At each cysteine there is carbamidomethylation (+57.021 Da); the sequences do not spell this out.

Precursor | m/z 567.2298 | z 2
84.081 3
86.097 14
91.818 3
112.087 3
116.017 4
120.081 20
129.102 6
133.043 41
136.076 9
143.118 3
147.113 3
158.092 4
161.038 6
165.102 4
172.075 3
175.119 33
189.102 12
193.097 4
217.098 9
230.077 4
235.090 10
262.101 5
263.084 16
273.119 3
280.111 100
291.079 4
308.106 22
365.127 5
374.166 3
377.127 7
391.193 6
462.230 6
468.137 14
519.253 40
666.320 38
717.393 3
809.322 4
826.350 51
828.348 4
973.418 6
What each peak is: y1 +R at 175.119; y3 +TD at 391.193; y4 +A at 462.230; y5 +G at 519.253; y6 +F at 666.320; y7 +C at 826.350; y8 +F at 973.418; b2 +CF at 308.106; b3 +C at 468.137; y1-NH3 at 158.092; y2-NH3 at 273.119; y3-NH3 at 374.166; y7-NH3 at 809.322; a1 at 133.043; a2 at 280.111; int. CFG at 365.127; immonium R-NH3 at 112.087; immonium F at 120.081
Matches: {"CFCFGATDR": "near certain, 99%"}
Modifications: only the fixed ones
Molecular formula: C47H68N14O15S2
Calculated monoisotopic mass: 1132.4430 Da
Precursor mass error: +1.8 ppm
Cleavages seen: 7 of 8
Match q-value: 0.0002
Observed mass: 1132.445 Da

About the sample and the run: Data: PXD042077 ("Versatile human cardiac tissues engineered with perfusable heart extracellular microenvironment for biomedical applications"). Sample from Sus scrofa domesticus. Sample details: material: decellularized heart extracellular matrix hydrogel. Digested with trypsin. Mass spectrometer: Q Exactive HF. Fragmentation method: HCD.